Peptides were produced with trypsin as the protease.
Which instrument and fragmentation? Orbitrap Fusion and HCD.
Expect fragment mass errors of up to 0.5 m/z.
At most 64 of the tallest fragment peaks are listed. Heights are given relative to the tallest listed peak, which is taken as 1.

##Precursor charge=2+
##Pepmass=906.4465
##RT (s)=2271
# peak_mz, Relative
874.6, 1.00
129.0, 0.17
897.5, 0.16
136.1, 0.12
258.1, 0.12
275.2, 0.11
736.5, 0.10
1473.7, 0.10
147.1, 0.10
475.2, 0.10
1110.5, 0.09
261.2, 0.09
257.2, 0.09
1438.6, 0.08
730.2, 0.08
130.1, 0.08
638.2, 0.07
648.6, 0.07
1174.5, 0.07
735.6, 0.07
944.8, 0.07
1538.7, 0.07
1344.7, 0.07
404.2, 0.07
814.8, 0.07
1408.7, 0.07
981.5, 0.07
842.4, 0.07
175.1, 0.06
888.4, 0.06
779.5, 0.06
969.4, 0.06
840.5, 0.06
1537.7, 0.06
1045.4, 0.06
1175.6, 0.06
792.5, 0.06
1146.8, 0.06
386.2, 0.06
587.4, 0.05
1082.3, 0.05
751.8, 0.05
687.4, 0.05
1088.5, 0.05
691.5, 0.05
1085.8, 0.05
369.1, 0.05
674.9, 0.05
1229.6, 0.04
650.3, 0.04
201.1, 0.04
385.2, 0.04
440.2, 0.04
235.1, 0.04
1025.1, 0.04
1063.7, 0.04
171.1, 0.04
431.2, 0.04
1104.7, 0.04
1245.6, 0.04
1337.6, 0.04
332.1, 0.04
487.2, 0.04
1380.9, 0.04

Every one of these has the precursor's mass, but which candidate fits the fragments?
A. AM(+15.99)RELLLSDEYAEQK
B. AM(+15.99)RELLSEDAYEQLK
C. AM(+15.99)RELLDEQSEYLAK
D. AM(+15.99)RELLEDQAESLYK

The answer is AM(+15.99)RELLLSDEYAEQK, option A.

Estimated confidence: confident, 99%
Ion assignments: 129.0 -> y1-H2O, 897.5 -> prec-H2O²⁺, 136.1 -> immonium Y, 258.1 -> y2-NH3, 275.2 -> y2, 147.1 -> y1, 475.2 -> y4, 257.2 -> y2-H2O, 730.2 -> b6, 638.2 -> y5, 1174.5 -> b10, 1538.7 -> b13 M+1, 404.2 -> y3, 1408.7 -> b12, 969.4 -> y8, 1537.7 -> b13, 1045.4 -> b9, 1175.6 -> b10 M+1, 386.2 -> y3-H2O, 201.1 -> b2-H2O, 1337.6 -> b11, 487.2 -> b4-NH3